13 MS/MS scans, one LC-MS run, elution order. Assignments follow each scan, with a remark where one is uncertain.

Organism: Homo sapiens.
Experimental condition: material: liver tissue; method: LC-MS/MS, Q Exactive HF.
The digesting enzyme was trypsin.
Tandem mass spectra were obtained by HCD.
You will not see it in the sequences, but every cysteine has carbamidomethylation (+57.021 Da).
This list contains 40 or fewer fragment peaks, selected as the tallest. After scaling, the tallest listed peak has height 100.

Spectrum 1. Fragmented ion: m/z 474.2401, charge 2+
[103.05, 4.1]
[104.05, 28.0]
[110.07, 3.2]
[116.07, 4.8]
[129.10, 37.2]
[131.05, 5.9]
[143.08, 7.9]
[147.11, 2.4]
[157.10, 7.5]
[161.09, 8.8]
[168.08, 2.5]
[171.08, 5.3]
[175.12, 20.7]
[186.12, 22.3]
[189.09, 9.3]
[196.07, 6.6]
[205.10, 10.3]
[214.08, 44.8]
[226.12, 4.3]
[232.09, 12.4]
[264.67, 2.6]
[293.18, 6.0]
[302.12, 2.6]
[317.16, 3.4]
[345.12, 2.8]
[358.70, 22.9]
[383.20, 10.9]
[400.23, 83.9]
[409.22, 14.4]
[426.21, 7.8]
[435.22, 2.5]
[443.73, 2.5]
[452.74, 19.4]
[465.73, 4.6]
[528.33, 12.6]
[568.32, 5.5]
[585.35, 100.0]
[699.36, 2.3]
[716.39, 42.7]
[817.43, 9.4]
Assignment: [Carbamyl]-STMGKPQR
Confidence: 0.99
Lower-ranked matches: none
Mods: carbamylation on the N-terminus; Protein's organism: Homo sapiens; Neutral mass: 946.466 Da
Peak assignments: y1 (175.12) | y3 (400.23) | y4 (528.33) | y4(2+) (264.67) | y5 (585.35) | y5(2+) (293.18) | y6 (716.39) | y6(2+) (358.70) | y7 (817.43) | y7(2+) (409.22) | b1 (131.05) | b2 (232.09) | y3-NH3 (383.20) | y5-NH3 (568.32) | y6-NH3 (699.36) | b2-H2O (214.08) | b3-H2O (345.12) | a1 (103.05) | prec-NH3(2+) (465.73) | GK internal (186.12) | PQ internal (226.12) | MGK internal (317.16) | imm(M) (104.05)

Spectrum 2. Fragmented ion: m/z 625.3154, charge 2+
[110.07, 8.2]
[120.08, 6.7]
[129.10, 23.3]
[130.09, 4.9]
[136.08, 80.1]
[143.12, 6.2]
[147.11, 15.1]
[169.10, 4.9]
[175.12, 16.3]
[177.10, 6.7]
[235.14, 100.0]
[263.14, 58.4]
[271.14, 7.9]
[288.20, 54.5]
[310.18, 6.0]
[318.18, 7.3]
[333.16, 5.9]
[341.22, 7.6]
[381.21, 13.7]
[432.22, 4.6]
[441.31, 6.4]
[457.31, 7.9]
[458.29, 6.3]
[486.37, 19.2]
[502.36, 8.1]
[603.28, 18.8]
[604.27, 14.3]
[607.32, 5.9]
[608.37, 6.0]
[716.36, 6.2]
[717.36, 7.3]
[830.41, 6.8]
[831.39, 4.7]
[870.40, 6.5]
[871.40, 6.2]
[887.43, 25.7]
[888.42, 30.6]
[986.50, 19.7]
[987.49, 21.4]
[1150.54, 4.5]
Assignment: VYVGN[Deamidated]LGNNGNK
Confidence: 0.60
Lower-ranked matches: VYVGNLGN[Deamidated]NGNK, 0.30; VYVGNLGNN[Deamidated]GNK, 0.10
Protein's organism: Homo sapiens; Neutral mass: 1248.616 Da
Peak assignments, assuming the first: y1 (147.11) | y3 (318.18) | y4 (432.22) | y6 (603.28) | y7 (716.36) | y8 (831.39) | y9 (888.42) | y10 (987.49) | y11 (1150.54) | b2 (263.14) | y1-H2O (129.10) | y1-NH3 (130.09) | y9-NH3 (871.40) | a2 (235.14) | imm(Y) (136.08)

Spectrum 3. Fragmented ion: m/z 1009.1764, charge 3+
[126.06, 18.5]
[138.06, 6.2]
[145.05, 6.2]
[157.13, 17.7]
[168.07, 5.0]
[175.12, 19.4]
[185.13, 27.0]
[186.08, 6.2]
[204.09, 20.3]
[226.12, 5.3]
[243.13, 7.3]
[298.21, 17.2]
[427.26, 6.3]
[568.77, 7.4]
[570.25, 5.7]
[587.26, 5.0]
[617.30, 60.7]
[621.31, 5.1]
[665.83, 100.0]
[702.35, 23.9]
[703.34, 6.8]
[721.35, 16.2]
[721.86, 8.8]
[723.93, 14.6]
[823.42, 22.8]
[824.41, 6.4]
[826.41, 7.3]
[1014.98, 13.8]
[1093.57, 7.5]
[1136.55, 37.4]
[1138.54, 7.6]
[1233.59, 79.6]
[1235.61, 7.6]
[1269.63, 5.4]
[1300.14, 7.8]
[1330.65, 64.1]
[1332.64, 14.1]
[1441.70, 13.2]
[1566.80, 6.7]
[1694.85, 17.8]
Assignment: ALIESLNQKPQTAGDQPPPTDTTHATHR with an M+1 precursor
Confidence: 0.50
Lower-ranked matches: ALIESLNQKPQTAGDQ[Deamidated]PPPTDTTHATHR, 0.25; ALIESLNQKPQ[Deamidated]TAGDQPPPTDTTHATHR, 0.15
Protein's organism: Homo sapiens; Neutral mass: 3024.507 Da (M+1 peak)
Peak assignments, assuming the first: y1 (175.12) | y5 (621.31) | y7 (823.42) | y10 (1136.55) | y10(2+) (568.77) | y11 (1233.59) | y11(2+) (617.30) | y12 (1330.65) | y12(2+) (665.83) | b2 (185.13) | b3 (298.21) | b4 (427.26) | b15 (1566.80) | y13-NH3(2+) (721.35) | a2 (157.13) | PQ internal (226.12) | IE internal (243.13) | PQTAGD internal (570.25)

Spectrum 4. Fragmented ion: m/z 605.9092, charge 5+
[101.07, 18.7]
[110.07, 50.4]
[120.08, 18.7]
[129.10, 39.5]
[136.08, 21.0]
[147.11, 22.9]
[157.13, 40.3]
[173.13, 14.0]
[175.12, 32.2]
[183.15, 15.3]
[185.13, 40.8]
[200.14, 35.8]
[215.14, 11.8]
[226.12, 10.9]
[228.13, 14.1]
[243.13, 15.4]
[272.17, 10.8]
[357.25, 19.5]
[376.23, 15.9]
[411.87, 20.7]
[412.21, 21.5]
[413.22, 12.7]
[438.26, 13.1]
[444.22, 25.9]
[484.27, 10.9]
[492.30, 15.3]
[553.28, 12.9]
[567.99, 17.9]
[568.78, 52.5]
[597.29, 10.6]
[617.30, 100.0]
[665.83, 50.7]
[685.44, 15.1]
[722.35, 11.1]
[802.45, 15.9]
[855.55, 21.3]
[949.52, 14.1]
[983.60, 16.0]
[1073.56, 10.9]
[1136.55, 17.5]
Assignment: ALIESLNQKPQTAGDQPPPTDTTHATHR with an M+1 precursor
Confidence: 0.90
Lower-ranked matches: none
Mods: none; Protein's organism: Homo sapiens; Neutral mass: 3024.510 Da (M+1 peak)
Peak assignments: y1 (175.12) | y4 (484.27) | y10 (1136.55) | y10(2+) (568.78) | y11(2+) (617.30) | y11(3+) (411.87) | y12(2+) (665.83) | y12(3+) (444.22) | b2 (185.13) | a2 (157.13) | LN-CO internal (200.14) | IE-CO internal (215.14) | PQ internal (226.12) | LN internal (228.13) | IE internal (243.13) | imm(Q) (101.07) | imm(H) (110.07) | y11(3+) M+1 (412.21)

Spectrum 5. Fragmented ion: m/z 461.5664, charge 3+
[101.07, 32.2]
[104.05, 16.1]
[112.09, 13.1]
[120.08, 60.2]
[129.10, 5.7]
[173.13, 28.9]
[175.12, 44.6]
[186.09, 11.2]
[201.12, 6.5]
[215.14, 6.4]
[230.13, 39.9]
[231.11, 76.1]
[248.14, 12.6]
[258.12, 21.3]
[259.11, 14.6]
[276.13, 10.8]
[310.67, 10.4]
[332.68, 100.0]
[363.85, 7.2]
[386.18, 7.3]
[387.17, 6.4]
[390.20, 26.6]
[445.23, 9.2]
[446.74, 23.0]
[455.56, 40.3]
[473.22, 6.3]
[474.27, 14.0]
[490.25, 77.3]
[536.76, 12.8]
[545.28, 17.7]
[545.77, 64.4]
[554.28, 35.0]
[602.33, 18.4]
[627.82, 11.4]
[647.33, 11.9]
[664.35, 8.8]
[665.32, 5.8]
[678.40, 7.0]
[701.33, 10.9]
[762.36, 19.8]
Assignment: QFQSLDTTMRR
Confidence: 0.99
Lower-ranked matches: none
Mods: none; Protein's organism: Homo sapiens; Neutral mass: 1381.677 Da
Peak assignments: y1 (175.12) | y5 (664.35) | y5(2+) (332.68) | y6(2+) (390.20) | y7(2+) (446.74) | y8(2+) (490.25) | y9(2+) (554.28) | y10(2+) (627.82) | b2 (276.13) | y3-NH3 (445.23) | y5-NH3 (647.33) | y6-NH3 (762.36) | y9-H2O(2+) (545.28) | y9-NH3(2+) (545.77) | b2-H2O (258.12) | b2-NH3 (259.11) | b3-H2O (386.18) | b3-NH3 (387.17) | b4-H2O (473.22) | b6-H2O (701.33) | a1 (101.07) | a2 (248.14) | prec-H2O(3+) (455.56) | SL-CO internal (173.13) | SL internal (201.12) | imm(M) (104.05) | imm(R-NH3) (112.09) | imm(F) (120.08)

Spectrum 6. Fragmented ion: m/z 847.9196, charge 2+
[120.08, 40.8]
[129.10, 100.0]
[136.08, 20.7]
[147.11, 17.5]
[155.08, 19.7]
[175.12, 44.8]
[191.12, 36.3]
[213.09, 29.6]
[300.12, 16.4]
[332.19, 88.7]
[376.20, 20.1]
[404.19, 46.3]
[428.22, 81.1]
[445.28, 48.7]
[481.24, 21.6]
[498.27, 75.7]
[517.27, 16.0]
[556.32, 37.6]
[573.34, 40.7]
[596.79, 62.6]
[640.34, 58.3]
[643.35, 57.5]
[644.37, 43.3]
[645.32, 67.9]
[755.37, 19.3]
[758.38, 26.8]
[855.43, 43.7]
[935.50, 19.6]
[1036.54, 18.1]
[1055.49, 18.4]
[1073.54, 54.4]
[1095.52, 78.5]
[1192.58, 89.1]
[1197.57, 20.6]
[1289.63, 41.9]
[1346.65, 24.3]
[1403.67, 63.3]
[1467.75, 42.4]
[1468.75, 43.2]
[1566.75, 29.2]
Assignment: KYGGPPPGWDAAPPER
Confidence: 0.99
Lower-ranked matches: none
Mods: none; Protein's organism: Homo sapiens; Neutral mass: 1693.825 Da
Peak assignments: y1 (175.12) | y4 (498.27) | y6 (640.34) | y7 (755.37) | y10 (1095.52) | y11 (1192.58) | y11(2+) (596.79) | y12 (1289.63) | y12(2+) (645.32) | y13 (1346.65) | y14 (1403.67) | y15 (1566.75) | b10 (1055.49) | b12 (1197.57) | y4-NH3 (481.24) | GP internal (155.08) | imm(Y) (136.08)

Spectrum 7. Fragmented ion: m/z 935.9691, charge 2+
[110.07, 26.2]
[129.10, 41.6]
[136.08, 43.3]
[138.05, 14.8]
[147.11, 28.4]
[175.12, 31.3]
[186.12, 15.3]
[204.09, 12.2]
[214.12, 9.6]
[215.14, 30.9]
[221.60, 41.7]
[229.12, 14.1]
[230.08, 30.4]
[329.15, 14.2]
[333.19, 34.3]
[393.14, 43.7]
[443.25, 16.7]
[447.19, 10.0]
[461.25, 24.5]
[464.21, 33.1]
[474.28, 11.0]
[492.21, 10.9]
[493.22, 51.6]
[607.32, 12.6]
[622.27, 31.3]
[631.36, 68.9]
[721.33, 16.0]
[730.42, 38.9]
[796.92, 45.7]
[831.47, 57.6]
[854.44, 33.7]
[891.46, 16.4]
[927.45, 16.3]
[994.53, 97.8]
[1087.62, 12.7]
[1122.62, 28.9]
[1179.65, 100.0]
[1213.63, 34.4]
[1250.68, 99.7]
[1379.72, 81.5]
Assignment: YN[Deamidated]NVEAGKYTVGLGQTR
Confidence: 0.98
Lower-ranked matches: none
Mods: deamidation on N2; Protein's organism: Homo sapiens; Neutral mass: 1869.924 Da
Peak assignments: y1 (175.12) | y4 (461.25) | y6 (631.36) | y7 (730.42) | y8 (831.47) | y9 (994.53) | y10 (1122.62) | y11 (1179.65) | y12 (1250.68) | y13 (1379.72) | y15(2+) (796.92) | y16(2+) (854.44) | b3 (393.14) | b4 (492.21) | a4 (464.21) | prec-NH3(2+) (927.45) | GK internal (186.12) | NV internal (214.12) | VE internal (229.12) | N[Deamidated]N internal (230.08) | N[Deamidated]NV internal (329.15) | imm(Y) (136.08)

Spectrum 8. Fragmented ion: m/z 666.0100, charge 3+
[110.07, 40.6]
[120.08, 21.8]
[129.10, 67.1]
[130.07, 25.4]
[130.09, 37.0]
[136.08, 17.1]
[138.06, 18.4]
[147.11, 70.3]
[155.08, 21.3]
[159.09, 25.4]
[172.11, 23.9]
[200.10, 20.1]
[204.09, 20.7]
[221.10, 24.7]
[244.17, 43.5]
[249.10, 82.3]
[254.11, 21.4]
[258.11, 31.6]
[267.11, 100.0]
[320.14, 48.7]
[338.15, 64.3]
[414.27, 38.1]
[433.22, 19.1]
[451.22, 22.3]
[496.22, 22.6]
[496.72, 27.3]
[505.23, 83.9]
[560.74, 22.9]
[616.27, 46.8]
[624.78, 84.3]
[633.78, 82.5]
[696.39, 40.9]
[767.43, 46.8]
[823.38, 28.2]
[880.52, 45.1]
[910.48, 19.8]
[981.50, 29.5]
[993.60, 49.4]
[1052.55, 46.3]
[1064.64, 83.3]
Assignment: QAAASATQ[Deamidated]TIAAAQHAASTPK
Confidence: 0.60
Lower-ranked matches: QAAASATQTIAAAQHAASTPK with an M+1 precursor, 0.20; Q[Deamidated]AAASATQTIAAAQHAASTPK, 0.10
Protein's organism: Homo sapiens; Neutral mass: 1995.008 Da
Peak assignments, assuming the first: y1 (147.11) | y2 (244.17) | y9 (910.48) | y10 (981.50) | y11 (1052.55) | b2 (200.10) | y1-H2O (129.10) | y1-NH3 (130.09) | b3-NH3 (254.11) | a2 (172.11) | imm(H) (110.07)

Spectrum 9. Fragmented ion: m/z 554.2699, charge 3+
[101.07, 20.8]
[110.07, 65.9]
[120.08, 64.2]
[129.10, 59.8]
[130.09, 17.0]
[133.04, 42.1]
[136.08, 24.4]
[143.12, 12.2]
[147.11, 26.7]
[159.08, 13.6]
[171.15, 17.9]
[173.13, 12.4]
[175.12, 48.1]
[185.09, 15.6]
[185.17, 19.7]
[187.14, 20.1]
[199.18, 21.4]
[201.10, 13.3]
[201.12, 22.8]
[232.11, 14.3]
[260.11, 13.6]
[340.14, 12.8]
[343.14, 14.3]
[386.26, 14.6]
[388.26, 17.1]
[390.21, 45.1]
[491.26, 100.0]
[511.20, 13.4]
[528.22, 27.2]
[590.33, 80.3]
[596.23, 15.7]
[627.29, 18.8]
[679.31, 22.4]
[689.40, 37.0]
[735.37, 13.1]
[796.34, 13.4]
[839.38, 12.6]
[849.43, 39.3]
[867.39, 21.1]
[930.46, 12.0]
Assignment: [Carbamyl]-AAPMNGQVCVVTGASR
Confidence: 0.90
Lower-ranked matches: none
Mods: carbamylation on the N-terminus; Protein's organism: Homo sapiens; Neutral mass: 1659.788 Da
Peak assignments: y1 (175.12) | y4 (390.21) | y5 (491.26) | y6 (590.33) | y7 (689.40) | y8 (849.43) | b5 (528.22) | b5-NH3 (511.20) | PMN internal (343.14) | PMNGQV internal (627.29) | imm(Q) (101.07) | imm(C(cam)) (133.04)

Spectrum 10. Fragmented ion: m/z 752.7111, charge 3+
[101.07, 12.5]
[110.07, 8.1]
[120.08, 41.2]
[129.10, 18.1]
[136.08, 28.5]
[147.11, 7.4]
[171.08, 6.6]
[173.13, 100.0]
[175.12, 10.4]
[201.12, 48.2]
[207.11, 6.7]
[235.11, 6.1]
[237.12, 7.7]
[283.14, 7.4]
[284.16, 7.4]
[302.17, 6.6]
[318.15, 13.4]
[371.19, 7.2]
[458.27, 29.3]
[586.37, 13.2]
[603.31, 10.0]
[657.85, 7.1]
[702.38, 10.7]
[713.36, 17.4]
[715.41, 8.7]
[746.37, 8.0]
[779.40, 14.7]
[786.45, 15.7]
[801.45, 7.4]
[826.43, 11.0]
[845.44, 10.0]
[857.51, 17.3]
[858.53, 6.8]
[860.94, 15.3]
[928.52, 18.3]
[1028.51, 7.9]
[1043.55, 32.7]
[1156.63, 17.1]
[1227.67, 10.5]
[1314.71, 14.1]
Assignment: TVTSFYN[Deamidated]QSAIDAAAEKPSVR
Confidence: 0.55
Lower-ranked matches: TVTSFYNQ[Deamidated]SAIDAAAEKPSVR, 0.40
Protein's organism: Homo sapiens; Neutral mass: 2255.111 Da
Peak assignments, assuming the first: y1 (175.12) | y4 (458.27) | y5 (586.37) | y6 (715.41) | y7 (786.45) | y9 (928.52) | y10 (1043.55) | y11 (1156.63) | y12 (1227.67) | y13 (1314.71) | y13(2+) (657.85) | y15(2+) (779.40) | y16(2+) (860.94) | y19(2+) (1028.51) | b2 (201.12) | b3 (302.17) | b3-H2O (284.16) | b4-H2O (371.19) | a2 (173.13) | SF-CO internal (207.11) | SF internal (235.11) | imm(Q) (101.07) | imm(F) (120.08) | imm(Y) (136.08)

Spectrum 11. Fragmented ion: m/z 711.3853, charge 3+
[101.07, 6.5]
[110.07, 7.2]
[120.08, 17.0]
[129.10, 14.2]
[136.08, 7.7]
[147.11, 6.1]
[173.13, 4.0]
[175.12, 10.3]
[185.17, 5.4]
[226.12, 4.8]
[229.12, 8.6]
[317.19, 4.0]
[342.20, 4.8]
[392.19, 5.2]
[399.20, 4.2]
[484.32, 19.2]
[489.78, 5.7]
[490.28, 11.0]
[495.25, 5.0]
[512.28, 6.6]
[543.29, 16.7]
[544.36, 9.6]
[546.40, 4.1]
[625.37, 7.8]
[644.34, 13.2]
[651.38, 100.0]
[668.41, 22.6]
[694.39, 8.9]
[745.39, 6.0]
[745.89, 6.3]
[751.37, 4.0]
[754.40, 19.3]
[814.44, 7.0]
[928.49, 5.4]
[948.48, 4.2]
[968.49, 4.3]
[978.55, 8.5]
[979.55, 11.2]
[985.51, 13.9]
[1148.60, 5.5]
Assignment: IGNQVLPPGASLGNGLTPEAAR
Confidence: 0.90
Lower-ranked matches: none
Mods: none; Protein's organism: Homo sapiens; Neutral mass: 2131.134 Da
Peak assignments: y1 (175.12) | y3 (317.19) | y5 (543.29) | y6 (644.34) | y8 (814.44) | y9 (928.49) | y10 (985.51) | y16(2+) (754.40) | b5 (512.28) | b6 (625.37) | y10-NH3 (968.49) | y16-H2O(2+) (745.39) | y16-NH3(2+) (745.89) | b5-NH3 (495.25) | PGA internal (226.12) | GNQV internal (399.20) | imm(Q) (101.07)

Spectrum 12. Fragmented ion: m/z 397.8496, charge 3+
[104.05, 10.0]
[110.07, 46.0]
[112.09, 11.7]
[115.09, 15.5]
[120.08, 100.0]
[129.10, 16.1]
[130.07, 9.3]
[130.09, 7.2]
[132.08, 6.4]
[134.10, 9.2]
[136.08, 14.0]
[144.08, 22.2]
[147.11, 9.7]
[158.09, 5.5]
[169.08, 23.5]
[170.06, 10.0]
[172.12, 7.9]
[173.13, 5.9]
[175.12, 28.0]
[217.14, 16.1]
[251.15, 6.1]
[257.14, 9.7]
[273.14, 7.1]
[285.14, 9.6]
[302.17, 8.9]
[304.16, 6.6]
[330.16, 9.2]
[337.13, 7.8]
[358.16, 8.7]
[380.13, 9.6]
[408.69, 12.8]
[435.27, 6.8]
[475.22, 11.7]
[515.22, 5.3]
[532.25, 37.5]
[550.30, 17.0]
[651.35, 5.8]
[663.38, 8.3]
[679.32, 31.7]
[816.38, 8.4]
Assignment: [Acetyl]-FWHFGGNER
Confidence: 0.99
Lower-ranked matches: none
Mods: acetylation on the N-terminus; Protein's organism: Homo sapiens; Neutral mass: 1190.527 Da
Peak assignments: y1 (175.12) | y2 (304.16) | y4 (475.22) | y5 (532.25) | y6 (679.32) | y7 (816.38) | y7(2+) (408.69) | y1-NH3 (158.09) | y5-NH3 (515.22) | b2-H2O (358.16) | HF-CO internal (257.14) | HF internal (285.14) | imm(H) (110.07) | imm(R-NH3) (112.09) | imm(F) (120.08)

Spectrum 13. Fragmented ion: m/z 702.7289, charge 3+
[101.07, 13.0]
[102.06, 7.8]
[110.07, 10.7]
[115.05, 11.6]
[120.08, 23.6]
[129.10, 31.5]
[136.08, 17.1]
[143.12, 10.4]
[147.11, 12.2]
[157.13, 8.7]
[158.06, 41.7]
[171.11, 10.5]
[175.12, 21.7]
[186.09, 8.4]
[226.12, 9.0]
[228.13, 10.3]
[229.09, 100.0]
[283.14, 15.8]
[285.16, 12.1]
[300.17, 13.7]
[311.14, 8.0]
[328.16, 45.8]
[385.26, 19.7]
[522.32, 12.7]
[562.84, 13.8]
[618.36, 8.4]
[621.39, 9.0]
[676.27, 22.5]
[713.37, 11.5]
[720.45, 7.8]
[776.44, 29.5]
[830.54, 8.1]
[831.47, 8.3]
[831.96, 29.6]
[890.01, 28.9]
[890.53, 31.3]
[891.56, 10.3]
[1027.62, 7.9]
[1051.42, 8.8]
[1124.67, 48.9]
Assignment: [Carbamyl]-NAVVQGLEQPHGLVVHPLR
Confidence: 0.90
Lower-ranked matches: none
Mods: carbamylation on the N-terminus; Protein's organism: Homo sapiens; Neutral mass: 2105.165 Da
Peak assignments: y1 (175.12) | y3 (385.26) | y4 (522.32) | y5 (621.39) | y6 (720.45) | y9 (1027.62) | y10 (1124.67) | y10(2+) (562.84) | y14(2+) (776.44) | y16(2+) (890.01) | b1 (158.06) | b2 (229.09) | b3 (328.16) | y11-NH3(2+) (618.36) | y15-H2O(2+) (831.47) | y15-NH3(2+) (831.96) | b3-NH3 (311.14) | a3 (300.17) | AV-CO internal (143.12) | AV internal (171.11) | QG internal (186.09) | QP internal (226.12) | VQ internal (228.13) | VQG internal (285.16) | imm(Q) (101.07) | imm(E) (102.06) | imm(H) (110.07)